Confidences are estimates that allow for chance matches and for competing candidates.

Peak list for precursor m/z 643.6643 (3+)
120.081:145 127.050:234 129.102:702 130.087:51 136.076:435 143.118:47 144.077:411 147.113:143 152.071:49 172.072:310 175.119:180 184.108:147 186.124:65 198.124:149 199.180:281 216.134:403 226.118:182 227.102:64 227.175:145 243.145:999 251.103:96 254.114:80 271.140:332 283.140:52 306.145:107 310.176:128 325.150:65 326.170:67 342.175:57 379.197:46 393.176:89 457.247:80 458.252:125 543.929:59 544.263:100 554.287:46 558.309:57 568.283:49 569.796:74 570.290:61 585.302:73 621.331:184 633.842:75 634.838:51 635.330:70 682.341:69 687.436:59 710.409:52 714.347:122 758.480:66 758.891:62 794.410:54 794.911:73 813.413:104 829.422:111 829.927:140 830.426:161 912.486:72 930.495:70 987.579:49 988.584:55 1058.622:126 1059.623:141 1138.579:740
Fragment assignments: y1 = 147.113; y2 = 310.176; y3 = 457.247; y4 = 585.302; y5 = 714.347; y6 = 813.413; y7 = 912.486; y9 = 1138.579; y9(2+) = 569.796; y10(2+) = 633.842; y12(2+) = 758.891; y13(2+) = 794.410; y14(2+) = 829.927; b1 = 172.072; b2 = 271.140; b3 = 342.175; y1-18 = 129.102; y1-17 = 130.087; y4-17 = 568.283; b2-17 = 254.114; b3-17 = 325.150; a1 = 144.077; a2 = 243.145; internal SK-18 = 198.124; internal SK = 216.134; internal PE = 227.102; internal YS = 251.103; internal AAY = 306.145; internal PEV = 326.170; internal YSK = 379.197; internal AAYS = 393.176; internal PEVVE = 554.287; internal PEVVEQ = 682.341; imm(F) = 120.081; imm(Y) = 136.076; y13(2+) M+1 = 794.911; y14(2+) M+1 = 830.426
First choice: [+57.0215]-NVAAYSKPEVVEQFYK
Est. probability: 85%
Not ruled out: other - 15%
Modifications: carbamidomethylation on the N-terminus
Molecular formula: C89H133N21O27
Mass error: +1.6 ppm
Backbone bonds with an ion: 13 of 15
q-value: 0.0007
Precursor neutral mass: 1927.971 Da
Stretches of unproven order: Y5-S6, P8-E9

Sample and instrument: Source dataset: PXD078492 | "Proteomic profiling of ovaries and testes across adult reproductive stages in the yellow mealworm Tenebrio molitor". Origin (species): Tenebrio molitor. Sample details: material: ovary; time: 1 days post-eclosion. The digesting enzyme was trypsin. Instrument: Q Exactive HF, HCD.